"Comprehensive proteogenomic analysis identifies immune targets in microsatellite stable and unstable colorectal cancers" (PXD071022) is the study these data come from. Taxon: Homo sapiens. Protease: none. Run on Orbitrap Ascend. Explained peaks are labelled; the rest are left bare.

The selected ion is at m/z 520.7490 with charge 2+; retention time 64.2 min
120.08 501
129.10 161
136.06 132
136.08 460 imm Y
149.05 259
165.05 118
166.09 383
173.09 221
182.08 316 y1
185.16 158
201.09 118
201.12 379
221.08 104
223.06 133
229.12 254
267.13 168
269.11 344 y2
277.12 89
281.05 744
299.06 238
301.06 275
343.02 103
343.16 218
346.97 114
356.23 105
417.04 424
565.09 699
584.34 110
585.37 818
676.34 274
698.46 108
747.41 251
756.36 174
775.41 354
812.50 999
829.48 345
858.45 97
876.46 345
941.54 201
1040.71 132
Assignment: SENAASVISY
Match probability: 60%
Competing matches: none found
Observed mass: 1039.483 Da
Another precursor seems to contribute: VENLPRTVI (2+), giving b2 229.12, b3 343.16, y5 585.37, y6 698.46, y7 812.50, y8 941.54